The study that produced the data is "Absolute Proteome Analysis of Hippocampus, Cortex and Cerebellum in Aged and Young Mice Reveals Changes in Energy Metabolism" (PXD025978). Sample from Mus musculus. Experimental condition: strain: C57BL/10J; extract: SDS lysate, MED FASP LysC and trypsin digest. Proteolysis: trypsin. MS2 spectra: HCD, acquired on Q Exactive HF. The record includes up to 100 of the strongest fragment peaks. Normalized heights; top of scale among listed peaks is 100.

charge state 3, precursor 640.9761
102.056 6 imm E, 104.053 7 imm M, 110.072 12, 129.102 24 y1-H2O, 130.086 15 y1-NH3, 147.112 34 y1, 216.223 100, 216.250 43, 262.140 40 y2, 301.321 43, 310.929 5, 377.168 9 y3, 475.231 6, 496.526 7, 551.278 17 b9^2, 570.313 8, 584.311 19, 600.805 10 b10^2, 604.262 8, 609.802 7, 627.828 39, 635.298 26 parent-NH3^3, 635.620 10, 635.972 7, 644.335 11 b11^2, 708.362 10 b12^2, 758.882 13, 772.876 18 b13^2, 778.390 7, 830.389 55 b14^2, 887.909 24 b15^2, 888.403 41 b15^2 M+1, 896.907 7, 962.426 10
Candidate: RSLEQARMEVSQEDDK - highly likely, 90%
Modified residues: none | Molecular formula: C76H129N25O31S | Calculated mass: 1919.9007 Da | Explained intensity: 50% | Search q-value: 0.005 | Source protein: Citron Rho-interacting kinase (Cit, P49025) | Location: 518-533 | Neutral mass: 1919.906 Da | Order not shown by the fragments: R1-E9